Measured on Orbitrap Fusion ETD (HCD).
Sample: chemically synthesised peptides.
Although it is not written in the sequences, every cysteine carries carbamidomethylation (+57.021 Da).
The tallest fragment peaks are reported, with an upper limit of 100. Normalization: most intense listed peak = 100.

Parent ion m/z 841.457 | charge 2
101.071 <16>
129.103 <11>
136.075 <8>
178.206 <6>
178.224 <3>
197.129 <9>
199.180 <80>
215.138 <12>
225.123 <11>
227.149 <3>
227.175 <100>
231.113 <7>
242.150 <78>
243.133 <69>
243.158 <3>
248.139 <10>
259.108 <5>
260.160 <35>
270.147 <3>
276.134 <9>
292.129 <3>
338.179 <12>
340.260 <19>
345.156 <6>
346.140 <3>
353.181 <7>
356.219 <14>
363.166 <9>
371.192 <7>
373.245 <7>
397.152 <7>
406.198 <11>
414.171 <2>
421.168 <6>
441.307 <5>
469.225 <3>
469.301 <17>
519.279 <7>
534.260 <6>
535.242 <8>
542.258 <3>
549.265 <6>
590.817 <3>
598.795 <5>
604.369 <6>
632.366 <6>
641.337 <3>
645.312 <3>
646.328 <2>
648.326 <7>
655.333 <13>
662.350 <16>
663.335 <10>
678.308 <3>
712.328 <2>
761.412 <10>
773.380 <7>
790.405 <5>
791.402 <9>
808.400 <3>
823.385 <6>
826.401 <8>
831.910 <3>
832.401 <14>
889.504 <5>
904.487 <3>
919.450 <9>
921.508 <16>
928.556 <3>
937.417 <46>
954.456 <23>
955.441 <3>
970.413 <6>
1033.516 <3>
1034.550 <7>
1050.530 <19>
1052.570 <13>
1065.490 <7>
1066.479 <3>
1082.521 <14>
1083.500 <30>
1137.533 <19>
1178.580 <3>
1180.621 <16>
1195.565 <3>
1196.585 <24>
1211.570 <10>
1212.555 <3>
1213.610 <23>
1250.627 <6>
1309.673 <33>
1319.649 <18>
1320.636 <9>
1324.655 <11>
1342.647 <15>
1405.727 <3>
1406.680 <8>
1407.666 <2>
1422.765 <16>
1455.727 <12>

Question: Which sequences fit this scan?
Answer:
#1 LLLEYEKYQELQL: 0.99

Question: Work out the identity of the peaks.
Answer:
260.160: y2
373.245: y3
921.508: y7
1050.530: y8
1213.610: y9
1342.647: y10
1455.727: y11
227.175: b2
340.260: b3
469.301: b4
632.366: b5
761.412: b6
889.504: b7
1052.570: b8
1180.621: b9
590.817: b9^2
1309.673: b10
655.333: b10^2
1422.765: b11
242.150: y2-H2O
243.133: y2-NH3
356.219: y3-NH3
904.487: y7-NH3
1033.516: y8-NH3
1196.585: y9-NH3
598.795: y9-NH3^2
1324.655: y10-H2O
1034.550: b8-H2O
646.328: b10-H2O^2
1405.727: b11-NH3
199.180: a2
441.307: a4
604.369: a5
292.129: internal YQ
353.181: internal QEL-H2O
371.192: internal QEL
406.198: internal LEY
421.168: internal YQE
519.279: internal LLEY
534.260: internal YQEL
535.242: internal LEYE
549.265: internal EKYQ
101.071: Q immonium
136.075: Y immonium

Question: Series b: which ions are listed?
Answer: b2, b3, b4, b5, b6, b7, b8, b9, b10 and b11.